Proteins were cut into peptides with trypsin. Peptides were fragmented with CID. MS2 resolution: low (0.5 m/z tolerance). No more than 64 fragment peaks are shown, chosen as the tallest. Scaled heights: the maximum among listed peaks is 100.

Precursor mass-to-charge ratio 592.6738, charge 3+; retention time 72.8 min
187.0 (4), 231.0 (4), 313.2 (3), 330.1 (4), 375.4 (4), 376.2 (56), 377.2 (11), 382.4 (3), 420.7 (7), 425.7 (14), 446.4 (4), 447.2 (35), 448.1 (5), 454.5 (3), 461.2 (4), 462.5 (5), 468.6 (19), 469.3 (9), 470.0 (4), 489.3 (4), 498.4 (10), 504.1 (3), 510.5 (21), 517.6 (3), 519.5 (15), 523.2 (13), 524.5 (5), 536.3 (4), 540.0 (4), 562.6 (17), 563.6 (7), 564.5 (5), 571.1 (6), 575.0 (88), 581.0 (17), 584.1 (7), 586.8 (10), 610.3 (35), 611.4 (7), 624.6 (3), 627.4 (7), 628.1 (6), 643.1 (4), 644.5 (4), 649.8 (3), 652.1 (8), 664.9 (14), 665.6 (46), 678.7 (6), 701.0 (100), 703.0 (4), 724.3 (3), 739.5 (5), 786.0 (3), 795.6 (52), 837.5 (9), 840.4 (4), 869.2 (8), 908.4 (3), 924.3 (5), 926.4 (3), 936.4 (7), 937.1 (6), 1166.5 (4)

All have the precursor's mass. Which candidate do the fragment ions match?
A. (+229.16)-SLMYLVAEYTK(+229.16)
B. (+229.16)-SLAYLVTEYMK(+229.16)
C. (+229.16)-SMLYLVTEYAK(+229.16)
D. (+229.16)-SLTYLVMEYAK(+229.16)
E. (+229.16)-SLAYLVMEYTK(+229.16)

Option C: (+229.16)-SMLYLVTEYAK(+229.16). Counting the matched b and y ions gives 7 for A, 1 for B, 12 for C, 5 for D and 1 for E.

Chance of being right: 0.99
Annotation:
* 376.2 = y1
* 377.2 = y1+i
* 420.7 = y5²⁺
* 447.2 = y2
* 468.6 = b6²⁺
* 510.5 = b7-H2O²⁺
* 519.5 = b7²⁺
* 575.0 = b8-H2O²⁺
* 586.8 = parent-H2O³⁺
* 610.3 = y3
* 611.4 = y3+i
* 664.9 = y9²⁺
* 665.6 = b9²⁺
* 701.0 = b10²⁺
* 724.3 = b4
* 739.5 = y4
* 837.5 = b5
* 840.4 = y5
* 936.4 = b6
* 1166.5 = b8